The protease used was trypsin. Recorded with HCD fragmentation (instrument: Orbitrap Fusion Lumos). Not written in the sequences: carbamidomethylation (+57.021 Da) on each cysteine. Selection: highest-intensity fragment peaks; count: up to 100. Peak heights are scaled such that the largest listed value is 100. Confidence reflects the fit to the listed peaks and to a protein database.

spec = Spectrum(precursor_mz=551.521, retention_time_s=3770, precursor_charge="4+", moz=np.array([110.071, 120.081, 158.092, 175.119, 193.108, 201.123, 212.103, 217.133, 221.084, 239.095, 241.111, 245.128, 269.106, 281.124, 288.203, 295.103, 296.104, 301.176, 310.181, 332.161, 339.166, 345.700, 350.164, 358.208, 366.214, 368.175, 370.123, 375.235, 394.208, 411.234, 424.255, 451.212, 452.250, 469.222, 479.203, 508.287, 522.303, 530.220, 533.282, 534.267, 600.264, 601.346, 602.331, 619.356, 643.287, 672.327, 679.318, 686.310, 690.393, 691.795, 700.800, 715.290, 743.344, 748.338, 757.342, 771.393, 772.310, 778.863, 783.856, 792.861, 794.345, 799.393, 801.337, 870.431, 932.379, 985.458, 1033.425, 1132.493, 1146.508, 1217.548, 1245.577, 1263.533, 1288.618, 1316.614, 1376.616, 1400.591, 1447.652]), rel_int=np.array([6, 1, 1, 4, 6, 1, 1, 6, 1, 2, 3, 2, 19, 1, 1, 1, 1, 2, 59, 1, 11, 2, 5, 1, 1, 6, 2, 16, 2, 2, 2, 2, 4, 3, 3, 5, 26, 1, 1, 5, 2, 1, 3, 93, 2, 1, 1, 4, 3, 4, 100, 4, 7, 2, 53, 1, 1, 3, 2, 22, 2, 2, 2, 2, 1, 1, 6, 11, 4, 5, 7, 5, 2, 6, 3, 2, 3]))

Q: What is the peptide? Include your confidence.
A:
  HMVTMDGVREEDLAPFSLR (prob. 0.99)

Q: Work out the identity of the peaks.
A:
110.07	imm H
120.08	imm F
158.09	y(1)-NH3
175.12	y(1)
201.12	int(VT)
217.13	int(PF-CO)
241.11	a(2)
245.13	int(PF)
269.11	b(2)
288.20	y(2)
301.18	y(5)-H2O^2
310.18	y(5)^2
332.16	int(MVT)
345.70	y(6)^2
350.16	b(3)-H2O
358.21	y(3)-NH3
368.18	b(3)
375.24	y(3)
451.21	b(4)-H2O
469.22	b(4)
522.30	y(4)
530.22	int(REED)
600.26	b(5)
601.35	y(5)-H2O
602.33	y(5)-NH3
619.36	y(5)
643.29	b(11)^2
690.39	y(6)
691.80	b(12)-H2O^2
700.80	b(12)^2
715.29	b(6)
748.34	b(13)-H2O^2
757.34	b(13)^2
772.31	b(7)
783.86	b(14)-H2O^2
792.86	b(14)^2
1400.59	b(12)